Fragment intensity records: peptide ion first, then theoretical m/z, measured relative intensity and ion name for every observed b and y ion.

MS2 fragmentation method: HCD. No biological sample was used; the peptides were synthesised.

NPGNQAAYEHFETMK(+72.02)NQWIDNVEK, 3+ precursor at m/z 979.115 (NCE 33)
147.11 45 y1
212.10 74 b2
269.12 34 b3
276.16 57 y2
375.22 28 y3
489.27 62 y4
511.23 23 b5
604.29 100 y5
717.38 50 y6
903.46 74 y7
1145.56 70 y9
1345.67 48 y10

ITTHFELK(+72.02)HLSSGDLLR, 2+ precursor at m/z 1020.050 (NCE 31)
175.12 59 y1
215.14 4 b2
288.20 5 y2
401.29 37 y3
453.25 37 b4
573.34 2 y5
600.31 18 b5
660.37 10 y6
729.36 43 b6
733.89 6 b12++
747.40 50 y7
842.44 33 b7
860.48 52 y8
862.46 32 y14++
876.45 12 b15++
912.98 34 y15++
963.51 24 y16++
997.54 100 y9
1042.56 44 b8
1179.62 29 b9
1197.66 36 y10
1292.70 9 b10
1310.74 23 y11
1439.79 53 y12
1586.85 17 y13
1638.81 13 b14
1723.91 2 y14
1824.96 4 y15
1864.98 8 b16

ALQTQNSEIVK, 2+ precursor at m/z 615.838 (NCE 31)
147.11 96 y1
185.13 54 b2
246.18 41 y2
313.19 23 b3
359.27 24 y3
409.22 9 y7++
414.23 13 b4
488.31 8 y4
523.78 7 y9++
542.29 6 b5
575.34 23 y5
580.32 11 y10++
689.38 45 y6
743.37 5 b7
817.44 45 y7
872.41 2 b8
918.49 100 y8
1046.55 36 y9